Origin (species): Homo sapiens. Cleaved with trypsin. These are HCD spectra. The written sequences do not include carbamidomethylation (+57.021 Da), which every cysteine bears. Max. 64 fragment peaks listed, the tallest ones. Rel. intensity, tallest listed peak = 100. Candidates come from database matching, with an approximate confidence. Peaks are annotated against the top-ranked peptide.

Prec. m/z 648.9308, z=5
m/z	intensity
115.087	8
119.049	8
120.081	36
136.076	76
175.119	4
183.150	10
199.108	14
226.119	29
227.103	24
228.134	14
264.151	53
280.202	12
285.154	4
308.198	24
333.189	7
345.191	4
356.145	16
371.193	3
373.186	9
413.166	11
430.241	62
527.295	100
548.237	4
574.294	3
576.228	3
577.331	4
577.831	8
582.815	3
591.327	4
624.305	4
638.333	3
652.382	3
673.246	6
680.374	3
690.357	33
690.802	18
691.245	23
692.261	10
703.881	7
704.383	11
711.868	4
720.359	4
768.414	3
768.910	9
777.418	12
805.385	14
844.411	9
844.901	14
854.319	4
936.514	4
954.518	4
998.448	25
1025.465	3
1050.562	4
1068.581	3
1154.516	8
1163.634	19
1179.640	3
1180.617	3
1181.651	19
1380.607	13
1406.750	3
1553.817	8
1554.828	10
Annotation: 175.119 [y1+ +R]; 333.189 [y3+ +TG]; 430.241 [y4+ +P]; 527.295 [y5+ +P]; 264.151 [y5++]; 690.357 [y6+ +Y]; 805.385 [y7+ +D]; 1025.465 [y9+ +GY]; 1154.516 [y10+ +E]; 1380.607 [y12+ +PE]; 690.802 [y12++]; 844.411 [y15++ +PPI]; 228.134 [b2+ +VQ]; 285.154 [b3+ +G]; 1181.651 [b10+]; 591.327 [b10++]; 1406.750 [b12+ +PQ]; 703.881 [b12++]; 1553.817 [b13+ +F]; 777.418 [b13++]; 1050.562 [b9-H2O+]; 1163.634 [b10-H2O+]; 582.815 [b10-NH3++]; 768.414 [b13-H2O++]; 768.910 [b13-NH3++]; 199.108 [internal PT]; 226.119 [internal PQ]; 227.103 [internal PE]; 308.198 [internal PPI]; 356.145 [internal PEE]; 373.186 [internal PQF]; 413.166 [internal PEEG]; 576.228 [internal PEEGY]; 680.374 [internal PQFPPI]; 120.081 [F immonium]; 136.076 [Y immonium]; 704.383 [b12++ iso1]; 1554.828 [b13+ iso1]
What it could be: {"VQGFWLIHSIPQFPPIPEEGYDYPPTGR": "almost certain, 99%"}
Chemical formula: C155H218N36O41
Theoretical neutral mass: 3239.6080 Da
Matched intensity: 79%
From protein: Deoxyribonuclease-2-beta (DNASE2B, Q8WZ79)
Precursor neutral mass: 3239.618 Da